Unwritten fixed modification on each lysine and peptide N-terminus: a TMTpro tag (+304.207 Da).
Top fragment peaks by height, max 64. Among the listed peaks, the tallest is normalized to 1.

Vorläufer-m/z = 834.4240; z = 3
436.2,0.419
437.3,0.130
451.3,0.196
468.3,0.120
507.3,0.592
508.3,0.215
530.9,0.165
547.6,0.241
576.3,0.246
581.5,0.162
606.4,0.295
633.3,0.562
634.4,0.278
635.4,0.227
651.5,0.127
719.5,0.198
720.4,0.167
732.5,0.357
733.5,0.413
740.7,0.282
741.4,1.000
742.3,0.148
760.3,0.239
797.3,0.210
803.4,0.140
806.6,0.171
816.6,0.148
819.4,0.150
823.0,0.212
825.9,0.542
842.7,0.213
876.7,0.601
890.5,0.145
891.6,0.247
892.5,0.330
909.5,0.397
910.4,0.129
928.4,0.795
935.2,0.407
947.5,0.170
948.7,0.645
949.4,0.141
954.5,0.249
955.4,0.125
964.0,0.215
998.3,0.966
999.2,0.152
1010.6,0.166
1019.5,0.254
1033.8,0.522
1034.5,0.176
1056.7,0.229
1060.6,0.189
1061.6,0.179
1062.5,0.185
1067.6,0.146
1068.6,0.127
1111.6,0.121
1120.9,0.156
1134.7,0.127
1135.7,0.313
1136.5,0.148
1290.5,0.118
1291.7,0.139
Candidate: DGSLNYIEENDEVLVAGFGR
Confidence in the match: highly likely
PTMs: only the fixed ones; Share of listed intensity explained: 31%; Cleavages seen: 10 of 19; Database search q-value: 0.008; From protein: Small ribosomal subunit protein uS12 (RpS23, Q8T3U2); Organism: Drosophila melanogaster; Measured neutral mass: 2500.250 Da
Peaks accounted for:
436.2,0.419 (y4)
437.3,0.130 (y4 M+1)
451.3,0.196 (?)
468.3,0.120 (?)
507.3,0.592 (y5)
508.3,0.215 (y5 M+1)
530.9,0.165 (?)
547.6,0.241 (?)
576.3,0.246 (?)
581.5,0.162 (?)
606.4,0.295 (y6)
633.3,0.562 (?)
634.4,0.278 (?)
635.4,0.227 (?)
651.5,0.127 (?)
719.5,0.198 (y7)
720.4,0.167 (?)
732.5,0.357 (?)
733.5,0.413 (?)
740.7,0.282 (?)
741.4,1.000 (?)
742.3,0.148 (?)
760.3,0.239 (?)
797.3,0.210 (?)
803.4,0.140 (?)
806.6,0.171 (?)
816.6,0.148 (?)
819.4,0.150 (?)
823.0,0.212 (?)
825.9,0.542 (?)
842.7,0.213 (b12(2+))
876.7,0.601 (?)
890.5,0.145 (?)
891.6,0.247 (?)
892.5,0.330 (?)
909.5,0.397 (?)
910.4,0.129 (?)
928.4,0.795 (?)
935.2,0.407 (?)
947.5,0.170 (y9)
948.7,0.645 (b14(2+))
949.4,0.141 (?)
954.5,0.249 (b6)
955.4,0.125 (b6 M+1)
964.0,0.215 (?)
998.3,0.966 (b15(2+))
999.2,0.152 (?)
1010.6,0.166 (?)
1019.5,0.254 (?)
1033.8,0.522 (b16(2+))
1034.5,0.176 (?)
1056.7,0.229 (?)
1060.6,0.189 (?)
1061.6,0.179 (?)
1062.5,0.185 (y10)
1067.6,0.146 (b7)
1068.6,0.127 (?)
1111.6,0.121 (?)
1120.9,0.156 (?)
1134.7,0.127 (?)
1135.7,0.313 (b18(2+))
1136.5,0.148 (?)
1290.5,0.118 (?)
1291.7,0.139 (?)

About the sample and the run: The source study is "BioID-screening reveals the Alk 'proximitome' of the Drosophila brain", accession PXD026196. The sample was sourced from Drosophila melanogaster. Experimental condition: material: larval brain; extract: streptavidin pull-down of biotinylated proteins. The proteins had been digested by trypsin. Fragmentation was carried out by CID, with Orbitrap Fusion Lumos as the instrument. The fragment scans are low resolution (about ±0.5 m/z).